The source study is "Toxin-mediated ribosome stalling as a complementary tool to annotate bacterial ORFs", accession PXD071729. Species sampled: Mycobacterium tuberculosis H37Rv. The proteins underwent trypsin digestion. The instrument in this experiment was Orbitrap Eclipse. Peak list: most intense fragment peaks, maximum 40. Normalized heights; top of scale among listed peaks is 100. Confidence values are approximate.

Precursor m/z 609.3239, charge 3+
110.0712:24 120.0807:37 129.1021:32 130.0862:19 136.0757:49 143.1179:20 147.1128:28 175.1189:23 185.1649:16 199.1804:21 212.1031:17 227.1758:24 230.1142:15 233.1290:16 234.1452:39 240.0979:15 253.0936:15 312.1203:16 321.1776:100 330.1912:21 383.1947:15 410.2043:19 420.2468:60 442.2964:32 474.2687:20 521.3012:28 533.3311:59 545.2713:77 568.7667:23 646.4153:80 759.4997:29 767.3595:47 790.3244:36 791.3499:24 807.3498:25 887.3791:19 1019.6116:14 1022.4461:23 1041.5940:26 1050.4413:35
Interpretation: QEAVLEDPYILLVSSK, carrying a sodium ion in place of a proton (+21.982 Da) at an undetermined site 90%
Taxon: Mycobacterium tuberculosis
Neutral mass: 1824.950 Da
Peaks accounted for:
* 321.18 = y3
* 646.42 = y6
* 420.25 = y4
* 533.33 = y5
* 136.08 = immonium Y
* 234.15 = y2
* 790.32 = b7-NH3
* 1050.44 = b9-NH3
* 129.10 = y1-H2O
* 759.50 = y7
* 147.11 = y1
* 807.35 = b7
* 227.18 = internal-IL
* 199.18 = internal-IL-CO
* 410.20 = b4-H2O
* 887.38 = b8-NH3
* 130.09 = y1-NH3
* 312.12 = b3-NH3
* 240.10 = b2-H2O
* 230.11 = a2
* 1019.61 = y9